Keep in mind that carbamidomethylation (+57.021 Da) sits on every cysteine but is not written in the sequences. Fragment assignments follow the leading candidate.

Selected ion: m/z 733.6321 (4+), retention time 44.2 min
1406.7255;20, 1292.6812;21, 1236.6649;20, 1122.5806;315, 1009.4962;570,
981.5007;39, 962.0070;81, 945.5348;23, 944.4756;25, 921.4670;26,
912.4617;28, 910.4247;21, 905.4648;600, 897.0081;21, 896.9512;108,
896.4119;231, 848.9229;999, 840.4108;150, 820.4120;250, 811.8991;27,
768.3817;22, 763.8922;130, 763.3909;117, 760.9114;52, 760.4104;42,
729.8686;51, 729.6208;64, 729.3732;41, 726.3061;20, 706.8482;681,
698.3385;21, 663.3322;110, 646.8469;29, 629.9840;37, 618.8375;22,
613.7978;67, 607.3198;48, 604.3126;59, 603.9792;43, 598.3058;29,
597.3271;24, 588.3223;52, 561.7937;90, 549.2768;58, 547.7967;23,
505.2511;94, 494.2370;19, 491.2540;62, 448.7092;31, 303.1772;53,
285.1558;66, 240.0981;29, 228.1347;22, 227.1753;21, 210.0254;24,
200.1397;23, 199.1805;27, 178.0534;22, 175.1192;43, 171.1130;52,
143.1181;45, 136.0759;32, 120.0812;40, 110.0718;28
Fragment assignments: 175.1192 is y1, 303.1772 is y2, 588.3223 is y4, 549.2768 is y9++, 613.7978 is y10++, 663.3322 is y11++, 706.8482 is y12++, 763.3909 is y13++, 820.4120 is y14++, 848.9229 is y15++, 905.4648 is y16++, 603.9792 is y16+++, 962.0070 is y17++, 171.1130 is b2, 494.2370 is b5, 607.3198 is b6, 896.4119 is b9, 448.7092 is b9++, 1009.4962 is b10, 505.2511 is b10++, 1122.5806 is b11, 561.7937 is b11++, 1292.6812 is b13, 646.8469 is b13++, 1406.7255 is b14, 760.4104 is b15++, 698.3385 is y12-NH3++, 811.8991 is y14-NH3++, 840.4108 is y15-NH3++, 896.9512 is y16-NH3++, 143.1181 is a2, 981.5007 is a10, 729.3732 is prec-NH3++++, 199.1805 is int. LI-CO, 200.1397 is int. NI-CO, 227.1753 is int. LI, 228.1347 is int. NI, 285.1558 is int. LGN, 110.0718 is Imm-H, 604.3126 is y16+++ 13C, 729.6208 is prec-NH3++++ 13C, 729.8686 is prec-NH3++++ 13C2, 760.9114 is b15++ 13C, 763.8922 is y13++ 13C
Matches:
1. AVADHLSSDLILGNISVESLHGDREQR - confident
PTMs: none; Calculated monoisotopic mass: 2930.4846 Da; Error: +5.0 ppm; Protein: Probable ATP-dependent RNA helicase DDX43 (DDX43, Q9NXZ2); Protein positions: 498-524; Organism: Homo sapiens; Neutral mass: 2930.499 Da; Residues the ladder does not order: A1-V2, A3-H5, S7-D9, S19-D23, R24-E25

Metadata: Source species: Homo sapiens. enzyme=trypsin. Fragmentation used: HCD.